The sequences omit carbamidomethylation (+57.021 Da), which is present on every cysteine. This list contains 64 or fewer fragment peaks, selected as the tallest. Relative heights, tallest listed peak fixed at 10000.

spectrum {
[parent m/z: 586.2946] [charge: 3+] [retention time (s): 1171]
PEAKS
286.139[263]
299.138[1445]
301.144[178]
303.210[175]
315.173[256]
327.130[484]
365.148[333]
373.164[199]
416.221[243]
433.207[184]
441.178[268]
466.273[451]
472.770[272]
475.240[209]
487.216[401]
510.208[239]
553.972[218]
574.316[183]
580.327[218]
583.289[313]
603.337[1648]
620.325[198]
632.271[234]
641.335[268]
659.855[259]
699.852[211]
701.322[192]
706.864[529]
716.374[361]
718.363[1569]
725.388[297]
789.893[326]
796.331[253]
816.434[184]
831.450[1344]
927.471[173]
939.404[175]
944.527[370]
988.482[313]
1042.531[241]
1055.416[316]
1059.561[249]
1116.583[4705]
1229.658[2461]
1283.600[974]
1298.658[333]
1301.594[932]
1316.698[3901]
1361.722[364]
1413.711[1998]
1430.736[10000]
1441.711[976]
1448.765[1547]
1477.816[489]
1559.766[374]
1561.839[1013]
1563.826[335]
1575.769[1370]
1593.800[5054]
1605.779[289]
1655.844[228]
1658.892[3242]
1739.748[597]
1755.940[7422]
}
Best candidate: YYNSIGDIIDHYRK (confidence 99%)
Formula: C80H117N21O24 | Mass error: +2.2 ppm | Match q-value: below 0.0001 | Source protein: Ras GTPase-activating protein 1 (Rasa1, E9PYG6) | Location: 406-419 | Organism: Mus musculus | Observed mass: 1755.862 Da | Stretches of unproven order: R13-K14
Fragment ions: 1430.736 y12, 1593.800 y13, 1116.583 y9, 1316.698 y11, 1229.658 y10, 1413.711 y12-NH3, 603.337 y4, 718.363 y5, 299.138 a2, 1575.769 y13-H2O, 831.450 y6, 706.864 y12-H2O(2+), 327.130 b2, 466.273 y3, 944.527 y7, 365.148 internal-YNS, 472.770 y7(2+), 441.178 b3, 286.139 internal-IGD, 1059.561 y8, 416.221 y6(2+), 1042.531 y8-NH3, 510.208 b4-H2O, 303.210 y2

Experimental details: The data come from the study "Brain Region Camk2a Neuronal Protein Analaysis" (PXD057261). Origin (species): Mus musculus. Sample details: extract: BONCAT-labelled protein enrichment (DBCO beads). The protease here was trypsin. Data were collected on timsTOF Pro.